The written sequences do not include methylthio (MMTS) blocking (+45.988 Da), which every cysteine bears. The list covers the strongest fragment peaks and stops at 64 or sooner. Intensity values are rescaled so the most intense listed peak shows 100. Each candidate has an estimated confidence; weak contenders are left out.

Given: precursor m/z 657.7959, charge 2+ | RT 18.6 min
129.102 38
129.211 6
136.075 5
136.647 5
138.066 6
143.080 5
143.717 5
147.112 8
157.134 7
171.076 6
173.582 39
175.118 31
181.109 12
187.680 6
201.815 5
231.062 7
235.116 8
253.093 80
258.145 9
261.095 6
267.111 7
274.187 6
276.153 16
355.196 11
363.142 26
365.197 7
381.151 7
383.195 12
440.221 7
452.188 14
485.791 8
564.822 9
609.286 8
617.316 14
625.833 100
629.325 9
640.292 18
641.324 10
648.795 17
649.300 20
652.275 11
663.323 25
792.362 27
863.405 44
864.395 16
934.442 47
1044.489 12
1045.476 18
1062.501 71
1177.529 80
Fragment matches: 175.118 is y1+; 663.323 is y6+; 792.362 is y7+; 863.405 is y8+; 934.442 is y9+; 1062.501 is y10+; 1177.529 is y11+; 253.093 is b2+; 381.151 is b3+; 452.188 is b4+; 652.275 is b6+; 1044.489 is y10-H2O+; 1045.476 is y10-NH3+; 363.142 is b3-H2O+; 648.795 is prec-H2O++; 143.080 is int. AA; 649.300 is prec-H2O++ isotope
Putative IDs: {"HDQAAESAQAMR": "confident"}
PTMs: none; Elemental formula: C51H83N19O20S; Calculated monoisotopic mass: 1313.5782 Da; Precursor mass error: -0.8 ppm; Bond coverage: 7 of 11; Organism: Mus musculus; Order not shown by the fragments: S7-M11

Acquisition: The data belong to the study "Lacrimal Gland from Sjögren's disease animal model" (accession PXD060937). Organism(s): Mus musculus. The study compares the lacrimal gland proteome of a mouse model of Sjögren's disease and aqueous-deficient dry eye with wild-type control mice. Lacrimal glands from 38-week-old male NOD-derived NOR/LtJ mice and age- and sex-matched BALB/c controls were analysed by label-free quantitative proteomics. Sample details: material: lacrimal gland; strain: NOR/LtJ (NOD-derived); health: Sjögren's disease model (dry eye); time: 38 weeks of age; extract: urea lysate, S-Trap tryptic digest. The peptides result from digestion with trypsin. Acquired on Orbitrap Fusion ETD with HCD.